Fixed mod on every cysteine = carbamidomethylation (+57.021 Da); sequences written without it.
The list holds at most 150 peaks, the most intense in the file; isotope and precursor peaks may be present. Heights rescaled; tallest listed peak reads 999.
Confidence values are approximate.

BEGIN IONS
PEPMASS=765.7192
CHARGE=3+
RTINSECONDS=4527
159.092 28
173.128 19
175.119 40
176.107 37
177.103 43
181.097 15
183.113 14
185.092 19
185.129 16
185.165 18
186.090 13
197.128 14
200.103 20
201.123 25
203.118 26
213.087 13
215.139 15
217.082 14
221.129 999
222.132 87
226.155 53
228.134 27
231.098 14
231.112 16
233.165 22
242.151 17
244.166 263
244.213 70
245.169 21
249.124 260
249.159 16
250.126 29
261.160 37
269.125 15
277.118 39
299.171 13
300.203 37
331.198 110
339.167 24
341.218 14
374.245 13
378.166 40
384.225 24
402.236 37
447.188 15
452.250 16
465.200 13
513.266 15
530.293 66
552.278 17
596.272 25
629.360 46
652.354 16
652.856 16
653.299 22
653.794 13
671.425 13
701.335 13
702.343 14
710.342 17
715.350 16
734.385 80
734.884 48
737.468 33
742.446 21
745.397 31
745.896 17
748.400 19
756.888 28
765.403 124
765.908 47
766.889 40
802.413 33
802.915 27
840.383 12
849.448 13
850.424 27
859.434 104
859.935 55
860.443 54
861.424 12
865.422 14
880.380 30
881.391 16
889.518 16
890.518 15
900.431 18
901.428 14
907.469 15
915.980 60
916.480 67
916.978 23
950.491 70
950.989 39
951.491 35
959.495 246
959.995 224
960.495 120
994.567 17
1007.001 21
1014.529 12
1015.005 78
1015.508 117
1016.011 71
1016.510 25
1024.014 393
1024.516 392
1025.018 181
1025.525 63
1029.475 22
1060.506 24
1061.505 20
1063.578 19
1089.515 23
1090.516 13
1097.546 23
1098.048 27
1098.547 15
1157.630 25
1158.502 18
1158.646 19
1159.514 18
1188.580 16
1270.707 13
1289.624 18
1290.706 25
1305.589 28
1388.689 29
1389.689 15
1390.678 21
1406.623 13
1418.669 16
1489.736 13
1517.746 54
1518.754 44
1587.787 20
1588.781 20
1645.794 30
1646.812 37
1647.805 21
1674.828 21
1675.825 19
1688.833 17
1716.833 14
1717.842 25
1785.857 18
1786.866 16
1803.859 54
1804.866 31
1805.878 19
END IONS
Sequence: TFESLNNWREEFLVQASPK [99%]
PTMs: none
Monoisotopic mass: 2294.1331 Da
Matched intensity: 71%
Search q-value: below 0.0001
Source protein: Small GTPase Rab7A (EHI_192810, A0A8U0WPK6)
Precursor neutral mass: 2294.136 Da
Order not fixed by the main ion series: R9-E11, P18-K19
Ions assigned:
159.092  imm W
173.128  internal SL-CO
183.113  internal SL-H2O
185.092  internal SP
200.103  internal QA
201.123  internal SL
217.082  internal ES
221.129  a2
222.132  a2 13C
226.155  y2-H2O
228.134  internal LN
231.112  b2-H2O
233.165  internal FL-CO
244.166  y2
245.169  y2 13C
249.124  b2
250.126  b2 13C
261.160  internal FL
277.118  internal FE
331.198  y3
341.218  internal LVQ
378.166  b3
384.225  y4-H2O
402.236  y4
447.188  b4-H2O
465.200  b4
513.266  y5-NH3
530.293  y5
629.360  y6
652.354  y11++
652.856  y11++ 13C
742.446  y7
745.397  y12++
745.896  y12++ 13C
802.413  y13++
802.915  y13++ 13C
850.424  y14-H2O++
859.434  y14++
859.935  y14++ 13C
860.443  y14++ 13C2
889.518  y8
890.518  y8 13C
907.469  y15-NH3++
915.980  y15++
916.480  y15++ 13C
916.978  y15++ 13C2
950.491  y16-H2O++
950.989  y16-H2O++ 13C
951.491  y16-H2O++ 13C2
959.495  y16++
959.995  y16++ 13C
960.495  y16++ 13C2
1015.005  y17-H2O++
1015.508  y17-NH3++
1016.011  y17-NH3++ 13C
1016.510  y17-NH3++ 13C2
1024.014  y17++
1024.516  y17++ 13C
1025.018  y17++ 13C2
1025.525  y17++ 13C3
1097.546  y18++
1098.048  y18++ 13C
1098.547  y18++ 13C2
1406.623  b11
Another precursor seems to contribute: QLGGLITTPEIFSR/2 at m/z 766.43, with y1 175.119, b2 242.151, b3 299.171, y6 748.400, y7 849.448, y9 1063.578, b12 1270.707, y12 1290.706

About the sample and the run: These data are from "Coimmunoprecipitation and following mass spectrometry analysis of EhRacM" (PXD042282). Sampled organism(s): Entamoeba histolytica HM-1:IMSS. The sample: strain: HM-1:IMSS; material: trophozoites; genotype: HA-EhRacM overexpression; treatment: DSP crosslinking; medium: BIS medium; extract: anti-HA co-immunoprecipitation eluate. Digestion enzyme: trypsin. Source instrument: Orbitrap Fusion Lumos.